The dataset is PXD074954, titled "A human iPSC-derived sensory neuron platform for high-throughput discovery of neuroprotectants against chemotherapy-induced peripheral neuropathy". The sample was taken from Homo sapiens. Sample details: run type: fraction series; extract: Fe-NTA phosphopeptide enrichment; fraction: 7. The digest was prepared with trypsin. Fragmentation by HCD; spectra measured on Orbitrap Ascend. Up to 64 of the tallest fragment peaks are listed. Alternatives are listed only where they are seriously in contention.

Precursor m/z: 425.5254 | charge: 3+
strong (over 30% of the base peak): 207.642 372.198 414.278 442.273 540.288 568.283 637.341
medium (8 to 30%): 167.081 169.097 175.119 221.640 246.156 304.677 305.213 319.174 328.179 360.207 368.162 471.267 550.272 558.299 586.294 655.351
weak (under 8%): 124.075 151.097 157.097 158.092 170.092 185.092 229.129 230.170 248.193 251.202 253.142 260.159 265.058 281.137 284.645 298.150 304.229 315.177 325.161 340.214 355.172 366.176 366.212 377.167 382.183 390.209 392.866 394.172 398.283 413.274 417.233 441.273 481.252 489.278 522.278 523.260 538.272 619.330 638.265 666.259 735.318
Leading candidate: (tmtpro)-HPS(ph)VGS(ph)AR
Confidence: confident
Mods: a TMTpro tag on the N-terminus, phosphorylation on S3 and phosphorylation on S6; Elemental formula: C41[13C]7H82N14[15N]2O20P2; Calculated mass: 1273.5542 Da; Backbone bonds with an ion: 3 of 7; Protein match: Fibroblast growth factor receptor substrate 2 (FRS2, Q8WU20); Protein positions: 167-174
Fragment ions: 175.119 [y1], 246.156 [y2], 442.273 [b1], 221.640 [b1^2+], 158.092 [y1-NH3], 229.129 [y2-NH3], 315.177 [y3-H3PO4], 372.198 [y4-H3PO4], 471.267 [y5-H3PO4], 638.265 [y6-H3PO4], 735.318 [y7-H3PO4], 368.162 [y7-H3PO4^2+], 304.677 [b3-H3PO4^2+], 414.278 [a1], 392.866 [parent-H3PO4^3+], 157.097 [int. VG], 265.058 [int. PS(ph)], 305.213 [cleaved tag]